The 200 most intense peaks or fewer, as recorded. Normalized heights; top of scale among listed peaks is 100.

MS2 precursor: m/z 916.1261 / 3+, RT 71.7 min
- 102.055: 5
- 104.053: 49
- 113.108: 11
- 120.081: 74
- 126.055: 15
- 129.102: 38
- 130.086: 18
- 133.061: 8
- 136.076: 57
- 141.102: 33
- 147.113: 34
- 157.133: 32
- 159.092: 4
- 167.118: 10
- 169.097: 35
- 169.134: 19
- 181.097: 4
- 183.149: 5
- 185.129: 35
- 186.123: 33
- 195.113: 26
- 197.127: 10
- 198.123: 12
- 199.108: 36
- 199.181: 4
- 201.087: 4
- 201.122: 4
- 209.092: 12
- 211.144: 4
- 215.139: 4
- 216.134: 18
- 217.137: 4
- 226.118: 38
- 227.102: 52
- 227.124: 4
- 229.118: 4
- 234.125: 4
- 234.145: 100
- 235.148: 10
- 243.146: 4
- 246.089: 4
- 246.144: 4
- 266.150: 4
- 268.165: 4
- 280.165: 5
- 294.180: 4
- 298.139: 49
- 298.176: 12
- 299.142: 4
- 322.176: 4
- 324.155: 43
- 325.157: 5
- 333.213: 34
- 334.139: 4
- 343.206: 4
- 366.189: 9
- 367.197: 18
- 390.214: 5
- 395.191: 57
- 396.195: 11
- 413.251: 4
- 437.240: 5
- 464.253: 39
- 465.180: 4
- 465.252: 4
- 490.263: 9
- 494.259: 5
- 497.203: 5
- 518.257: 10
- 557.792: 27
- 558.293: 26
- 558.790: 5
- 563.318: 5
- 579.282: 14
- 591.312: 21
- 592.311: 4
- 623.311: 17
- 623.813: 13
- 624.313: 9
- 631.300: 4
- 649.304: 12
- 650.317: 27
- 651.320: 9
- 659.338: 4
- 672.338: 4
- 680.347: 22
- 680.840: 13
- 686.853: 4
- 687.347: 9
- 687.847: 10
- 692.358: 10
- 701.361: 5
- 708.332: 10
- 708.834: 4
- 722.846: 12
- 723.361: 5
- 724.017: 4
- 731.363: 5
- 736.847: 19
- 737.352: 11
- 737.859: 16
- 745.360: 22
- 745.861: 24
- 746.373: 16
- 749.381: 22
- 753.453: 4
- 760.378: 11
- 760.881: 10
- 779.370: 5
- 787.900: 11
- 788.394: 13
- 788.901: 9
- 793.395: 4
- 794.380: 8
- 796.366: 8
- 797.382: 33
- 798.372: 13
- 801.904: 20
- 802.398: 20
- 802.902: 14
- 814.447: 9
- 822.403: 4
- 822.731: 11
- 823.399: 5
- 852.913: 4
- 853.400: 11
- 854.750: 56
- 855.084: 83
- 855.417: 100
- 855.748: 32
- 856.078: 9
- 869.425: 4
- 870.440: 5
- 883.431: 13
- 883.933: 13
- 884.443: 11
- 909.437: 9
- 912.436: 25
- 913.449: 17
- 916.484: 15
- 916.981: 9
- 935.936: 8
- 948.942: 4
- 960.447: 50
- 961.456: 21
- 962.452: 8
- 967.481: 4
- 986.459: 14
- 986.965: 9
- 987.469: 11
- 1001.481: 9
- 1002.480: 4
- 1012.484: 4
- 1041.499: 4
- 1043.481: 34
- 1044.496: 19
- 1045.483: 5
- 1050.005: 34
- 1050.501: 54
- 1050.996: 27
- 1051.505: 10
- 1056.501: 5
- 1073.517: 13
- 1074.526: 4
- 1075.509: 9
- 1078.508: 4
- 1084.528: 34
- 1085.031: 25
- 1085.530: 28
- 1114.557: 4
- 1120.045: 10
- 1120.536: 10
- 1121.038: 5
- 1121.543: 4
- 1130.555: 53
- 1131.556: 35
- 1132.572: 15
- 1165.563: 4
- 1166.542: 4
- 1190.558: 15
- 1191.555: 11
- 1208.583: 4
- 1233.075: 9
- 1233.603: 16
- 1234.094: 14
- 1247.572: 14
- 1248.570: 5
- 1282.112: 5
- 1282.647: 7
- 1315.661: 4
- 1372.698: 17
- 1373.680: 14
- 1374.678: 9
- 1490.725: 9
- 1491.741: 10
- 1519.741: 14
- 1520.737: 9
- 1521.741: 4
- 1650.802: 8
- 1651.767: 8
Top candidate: IAPPEAPVTGYMFGK(cam)GIYFADMVSK (confidence 0.75)
Neutral mass: 2745.356 Da
Peak identities:
102.055: E immonium
104.053: M immonium
120.081: F immonium
129.102: y1-H2O
130.086: y1-NH3
136.076: Y immonium
147.113: y1
157.133: a2
167.118: b2-H2O
185.129: b2
216.134: y2-H2O
217.137: y2-H2O 13C
234.145: y2
235.148: y2 13C
266.150: int(APP)
268.165: int(APV)
280.165: int(PVT-H2O)
298.139: int(PEA)
298.176: int(PVT)
299.142: int(PEA) 13C
324.155: int(PPE)
325.157: int(PPE) 13C
333.213: y3
334.139: int(FAD)
390.214: int(FGK(cam))
395.191: int(APPE)
396.195: int(APPE) 13C
413.251: int(GK(cam)GI)
464.253: y4
465.180: int(FADM)
490.263: b5-H2O
494.259: int(PEAPV)
497.203: int(YFAD)
518.257: int(PVTGY)
579.282: y5
591.312: int(PPEAPV)
592.311: int(PPEAPV) 13C
649.304: int(PVTGYM)
650.317: y6
651.320: y6 13C
686.853: y12++
760.378: y13++
760.881: y13++ 13C
779.370: y7-H2O
797.382: y7
822.403: y22+++
822.731: y22+++ 13C
854.750: y23+++
855.084: y23+++ 13C
855.417: y23+++ 13C2
855.748: y23+++ 13C3
935.936: y16++
960.447: y8
961.456: y8 13C
962.452: y8 13C2
986.459: y17++
986.965: y17++ 13C
987.469: y17++ 13C2
1056.501: y9-NH3
1073.517: y9
1074.526: y9 13C
1075.509: y19-H2O++
1084.528: b20++
1085.031: b20++ 13C
1085.530: b20++ 13C2
1120.045: y20++
1130.555: y10
1131.556: y10 13C
1233.075: y22++
1315.661: y11
1372.698: y12
1373.680: parent++
1519.741: y13
1520.737: y13 13C
1521.741: y13 13C2
1650.802: y14

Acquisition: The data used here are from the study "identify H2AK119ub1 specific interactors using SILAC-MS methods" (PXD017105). The specimen is from Homo sapiens. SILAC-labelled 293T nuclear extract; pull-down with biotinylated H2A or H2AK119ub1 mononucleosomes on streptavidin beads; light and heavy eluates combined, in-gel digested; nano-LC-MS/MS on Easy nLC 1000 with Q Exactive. Sample conditions: strain: HEK293T; material: nuclear extract pull-down; extract: mononucleosome pull-down, in-gel digest; bait: H2AK119ub1 mononucleosome and unmodified H2A mononucleosome mixed. Proteins were proteolysed with trypsin. Acquisition details: instrument Q Exactive, fragmentation HCD.